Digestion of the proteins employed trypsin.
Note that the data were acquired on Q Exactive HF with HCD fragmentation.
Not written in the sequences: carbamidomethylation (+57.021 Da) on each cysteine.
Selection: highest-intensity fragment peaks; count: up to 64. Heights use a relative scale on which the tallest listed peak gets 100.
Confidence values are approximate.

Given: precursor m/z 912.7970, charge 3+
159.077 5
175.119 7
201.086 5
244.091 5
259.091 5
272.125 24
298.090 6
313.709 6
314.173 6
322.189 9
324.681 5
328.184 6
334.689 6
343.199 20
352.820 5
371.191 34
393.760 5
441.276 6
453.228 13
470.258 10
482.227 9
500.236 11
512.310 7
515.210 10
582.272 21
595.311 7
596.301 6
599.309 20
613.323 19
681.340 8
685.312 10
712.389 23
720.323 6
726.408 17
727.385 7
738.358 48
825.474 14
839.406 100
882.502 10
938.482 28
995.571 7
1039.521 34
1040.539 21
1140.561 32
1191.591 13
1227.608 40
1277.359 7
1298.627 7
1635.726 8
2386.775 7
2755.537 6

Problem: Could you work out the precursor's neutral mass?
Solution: The m/z less the proton mass (1.00728), all multiplied by 3, is 2735.369 Da.

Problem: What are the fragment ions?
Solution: int(AS) = 159.077, y1 = 175.119, int(AE) = 201.086, int(EN) = 244.091, int(EE) = 259.091, b3 = 272.125, int(DVV) = 314.173, y2 = 322.189, a4 = 343.199, b4 = 371.191, y3 = 453.228, b5 = 470.258, y4 = 582.272, b6 = 599.309, y5 = 681.340, b7 = 712.389, y6 = 738.358, b8 = 825.474, y7 = 839.406, b9 = 882.502, y8 = 938.482, b10 = 995.571, y9 = 1039.521, y10 = 1140.561, y11 = 1227.608, y12 = 1298.627

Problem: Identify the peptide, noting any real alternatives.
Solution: VGDVVEIIGLAEENASTTVTGVEMFR 99%